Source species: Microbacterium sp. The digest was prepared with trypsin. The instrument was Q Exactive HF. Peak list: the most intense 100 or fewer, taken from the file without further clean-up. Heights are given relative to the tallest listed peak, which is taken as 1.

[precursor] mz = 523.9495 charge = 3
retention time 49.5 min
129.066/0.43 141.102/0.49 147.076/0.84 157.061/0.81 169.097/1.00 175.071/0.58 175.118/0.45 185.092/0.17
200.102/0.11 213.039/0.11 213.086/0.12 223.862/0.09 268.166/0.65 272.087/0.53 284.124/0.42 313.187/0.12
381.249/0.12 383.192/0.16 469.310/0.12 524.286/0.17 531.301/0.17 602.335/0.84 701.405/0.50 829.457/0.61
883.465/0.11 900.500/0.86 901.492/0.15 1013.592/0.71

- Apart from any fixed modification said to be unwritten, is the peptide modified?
  No.

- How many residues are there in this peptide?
  Number of residues: 15.

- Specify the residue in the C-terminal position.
  R, arginine.

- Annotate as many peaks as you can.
  141.102,internal PA-CO
147.076,a2
157.061,b2-H2O
169.097,internal PA
175.071,b2
175.118,y1
185.092,internal DP-CO
200.102,internal AQ
213.086,internal DP
268.166,internal PAV
272.087,b3-H2O
284.124,internal DPA
313.187,internal LAQ
381.249,internal PAVL
383.192,internal DPAV
531.301,y4
602.335,y5
701.405,y6
829.457,y7
883.465,y8-NH3
900.500,y8
1013.592,y9

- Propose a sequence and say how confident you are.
  SSDPAVLAQVANNKR (prob. 0.99)

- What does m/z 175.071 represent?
  Peak m/z 175.071 -> b2: the first 2 residues (SS), charge 1+.

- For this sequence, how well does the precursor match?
  We calculate m/z 523.9496, so the error is -0.3 ppm.

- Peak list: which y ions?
  y1, y4, y5, y6, y7, y8 and y9.

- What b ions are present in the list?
  b2.